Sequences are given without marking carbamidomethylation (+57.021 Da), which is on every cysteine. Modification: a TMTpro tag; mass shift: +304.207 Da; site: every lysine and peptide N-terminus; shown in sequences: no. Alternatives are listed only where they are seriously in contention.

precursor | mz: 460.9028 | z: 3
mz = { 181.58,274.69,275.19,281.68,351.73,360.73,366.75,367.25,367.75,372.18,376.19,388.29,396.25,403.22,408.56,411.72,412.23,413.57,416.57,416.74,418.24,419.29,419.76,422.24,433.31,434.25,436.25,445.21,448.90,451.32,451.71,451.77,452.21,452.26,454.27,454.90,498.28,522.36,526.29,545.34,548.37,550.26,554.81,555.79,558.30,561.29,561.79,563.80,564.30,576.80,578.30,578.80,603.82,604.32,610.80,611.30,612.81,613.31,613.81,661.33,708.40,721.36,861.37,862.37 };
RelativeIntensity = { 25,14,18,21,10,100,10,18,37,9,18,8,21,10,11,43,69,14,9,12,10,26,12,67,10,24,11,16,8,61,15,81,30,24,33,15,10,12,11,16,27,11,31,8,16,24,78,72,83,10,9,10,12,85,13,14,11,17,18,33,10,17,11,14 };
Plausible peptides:
1. TRYLS(ph)GSGR (confidence 90%)
Modified residues: phosphorylation on S5
Formula: C49[13C]7H95N16[15N]2O20P
Calculated mass: 1379.6883 Da
Mass error: -1.3 ppm
Share of listed intensity explained: 14%
Backbone bonds with an ion: 3 of 8
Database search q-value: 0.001
From protein: Brefeldin A-inhibited guanine nucleotide-exchange protein 2 (Arfgef2, A2A5R2)
Protein positions: 1018-1026
Species: Mus musculus
Residues whose order the peaks leave open: T1-R2, Y3-L4, G6-R9
Peak labels: 281.68 (b2 2+), 376.19 (y4), 419.76 (b4 2+), 445.21 (y5-H3PO4), 454.27 (b5-H3PO4 2+), 454.90 (p-H2O 3+), 526.29 (b7-H3PO4 2+), 545.34 (b2-NH3), 554.81 (b8-H3PO4 2+), 558.30 (y6-H3PO4), 708.40 (b3-NH3), 721.36 (y7-H3PO4)

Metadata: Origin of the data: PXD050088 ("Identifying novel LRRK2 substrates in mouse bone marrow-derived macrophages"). Sampled organism(s): Mus musculus. Recorded for this sample: material: bone marrow-derived macrophages. Digested with trypsin. The measurements used Orbitrap Eclipse as the mass spectrometer and CID for fragmentation.